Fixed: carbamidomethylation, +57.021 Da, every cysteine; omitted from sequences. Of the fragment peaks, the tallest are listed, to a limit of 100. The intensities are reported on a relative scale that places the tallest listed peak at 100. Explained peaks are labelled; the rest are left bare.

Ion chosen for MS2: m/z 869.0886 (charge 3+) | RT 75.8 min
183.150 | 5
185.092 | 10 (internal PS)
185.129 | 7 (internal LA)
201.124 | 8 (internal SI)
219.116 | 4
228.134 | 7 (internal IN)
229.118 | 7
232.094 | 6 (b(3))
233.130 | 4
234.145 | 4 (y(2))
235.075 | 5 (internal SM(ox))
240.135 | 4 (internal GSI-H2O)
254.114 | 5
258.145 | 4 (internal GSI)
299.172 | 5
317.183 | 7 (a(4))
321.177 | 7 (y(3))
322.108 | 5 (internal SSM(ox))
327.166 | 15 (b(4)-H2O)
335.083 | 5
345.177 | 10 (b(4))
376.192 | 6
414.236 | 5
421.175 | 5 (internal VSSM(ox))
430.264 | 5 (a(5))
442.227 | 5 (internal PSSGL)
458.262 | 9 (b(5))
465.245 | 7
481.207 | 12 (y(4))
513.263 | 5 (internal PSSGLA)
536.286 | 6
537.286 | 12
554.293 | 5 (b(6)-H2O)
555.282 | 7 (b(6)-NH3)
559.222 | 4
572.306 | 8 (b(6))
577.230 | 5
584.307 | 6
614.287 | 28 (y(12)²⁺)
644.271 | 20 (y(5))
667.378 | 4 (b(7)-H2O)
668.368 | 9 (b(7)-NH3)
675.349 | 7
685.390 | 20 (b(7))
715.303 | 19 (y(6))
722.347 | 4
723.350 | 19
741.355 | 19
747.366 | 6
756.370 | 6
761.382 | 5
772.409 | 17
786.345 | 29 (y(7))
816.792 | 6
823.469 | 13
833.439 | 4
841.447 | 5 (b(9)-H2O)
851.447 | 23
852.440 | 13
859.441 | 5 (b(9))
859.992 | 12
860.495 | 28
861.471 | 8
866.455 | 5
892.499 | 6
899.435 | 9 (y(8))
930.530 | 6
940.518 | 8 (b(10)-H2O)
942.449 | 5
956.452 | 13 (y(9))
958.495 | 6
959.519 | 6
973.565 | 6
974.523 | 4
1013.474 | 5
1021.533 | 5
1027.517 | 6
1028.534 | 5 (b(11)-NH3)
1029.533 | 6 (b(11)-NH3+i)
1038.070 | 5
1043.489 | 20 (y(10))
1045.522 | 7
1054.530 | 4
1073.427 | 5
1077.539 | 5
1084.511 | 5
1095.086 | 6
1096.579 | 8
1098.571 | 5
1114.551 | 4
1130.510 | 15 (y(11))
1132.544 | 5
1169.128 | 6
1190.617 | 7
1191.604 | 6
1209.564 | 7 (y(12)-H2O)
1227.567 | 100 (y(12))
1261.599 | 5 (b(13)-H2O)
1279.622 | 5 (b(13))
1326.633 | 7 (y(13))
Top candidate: SGSIINISSVSSM(ox)VPSSGLAAYCSSK
Match probability: 0.99
Modifications: oxidation on M13 | Formula: C108H181N29O41S2 | Precursor error: +1.1 ppm | Matched intensity: 55% | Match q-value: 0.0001 | From protein: 2,3-dihydro-2,3-dihydroxybenzoate dehydrogenase (mxcC, D8LFB6) | Location: 142-167 | Observed mass: 2604.244 Da | Order not fixed by the main ion series: S1-S3, V10-M13, S25-K26

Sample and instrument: The sample was sourced from Ectocarpus siliculosus. Experimental condition: strain: Ec32; material: histones from isolated nuclei; extract: acid-extracted histones, SDS-PAGE gel band, protease digest. Cleavage enzyme: trypsin. Instrument and fragmentation method: Q Exactive HF-X, HCD.